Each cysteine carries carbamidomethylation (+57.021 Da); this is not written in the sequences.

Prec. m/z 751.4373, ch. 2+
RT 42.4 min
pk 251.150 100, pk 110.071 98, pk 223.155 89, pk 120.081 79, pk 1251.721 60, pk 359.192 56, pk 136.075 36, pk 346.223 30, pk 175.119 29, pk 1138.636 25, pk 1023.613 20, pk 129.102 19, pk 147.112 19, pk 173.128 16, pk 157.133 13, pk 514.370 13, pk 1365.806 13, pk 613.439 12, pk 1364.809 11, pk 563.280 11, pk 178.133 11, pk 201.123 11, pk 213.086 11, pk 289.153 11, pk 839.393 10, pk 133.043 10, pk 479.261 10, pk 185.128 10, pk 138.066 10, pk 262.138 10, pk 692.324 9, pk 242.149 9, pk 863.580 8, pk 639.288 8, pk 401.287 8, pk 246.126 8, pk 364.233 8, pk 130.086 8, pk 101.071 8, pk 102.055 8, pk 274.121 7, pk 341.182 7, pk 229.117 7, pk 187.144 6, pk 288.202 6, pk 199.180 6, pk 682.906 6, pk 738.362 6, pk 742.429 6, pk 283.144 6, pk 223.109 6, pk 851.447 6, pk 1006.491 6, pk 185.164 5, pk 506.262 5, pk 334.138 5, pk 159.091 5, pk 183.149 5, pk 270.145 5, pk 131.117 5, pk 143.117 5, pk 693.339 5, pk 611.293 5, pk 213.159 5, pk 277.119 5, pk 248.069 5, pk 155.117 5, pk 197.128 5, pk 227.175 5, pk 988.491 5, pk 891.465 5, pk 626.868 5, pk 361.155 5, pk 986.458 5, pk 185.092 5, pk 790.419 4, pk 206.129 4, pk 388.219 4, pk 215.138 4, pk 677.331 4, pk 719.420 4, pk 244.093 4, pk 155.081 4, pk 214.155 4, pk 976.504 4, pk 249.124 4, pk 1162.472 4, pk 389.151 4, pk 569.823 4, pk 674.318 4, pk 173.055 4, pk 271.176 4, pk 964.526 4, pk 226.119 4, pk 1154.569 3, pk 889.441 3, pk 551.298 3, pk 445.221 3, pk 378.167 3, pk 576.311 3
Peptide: HLLDCIHVLLIR [99%]
Mods: only the fixed ones; Chemical formula: C68H116N20O16S; Calculated monoisotopic mass: 1500.8599 Da; Precursor error: +0.1 ppm; Share of listed intensity explained: 54%; Bond coverage: 10 of 11; Protein: Nuclear pore complex protein Nup155 (NUP155, O75694); Residues: 1322-1333; Protein's organism: Homo sapiens; Residues whose order the peaks leave open: I6-H7
Annotated peaks: Imm-H 110.071; Imm-C(cam) 133.043; y1 175.119; int(VL-CO) 185.164; int(LL-CO) 199.180; int(LD-CO) 201.123; int(VL) 213.159; a2 223.155; int(LL) 227.175; int(LD) 229.117; int(CI-CO) 246.126; b2 251.150; y2-NH3 271.176; int(CI) 274.121; y2 288.202; b3-H2O 346.223; b3 364.233; int(LDC) 389.151; y3 401.287; b7++ 445.221; b4 479.261; y4 514.370; b9++ 551.298; y9++ 569.823; a5 611.293; y5 613.439; b5 639.288; y11++ 682.906; precursor-H2O++ 742.429; y7 863.580; b7 889.441; b8 988.491; y8 1023.613; y9 1138.636; y10 1251.721; y11 1364.809; y11 iso1 1365.806

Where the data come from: The sample originates from Homo sapiens. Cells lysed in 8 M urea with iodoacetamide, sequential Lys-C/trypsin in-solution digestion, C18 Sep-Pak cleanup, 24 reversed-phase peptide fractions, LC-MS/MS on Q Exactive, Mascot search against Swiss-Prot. Sample conditions: run type: fraction series; strain: HCCLM3; material: cells; health: hepatocellular carcinoma; method: Q Exactive, data-dependent LC-MS/MS. Fragmentation = HCD.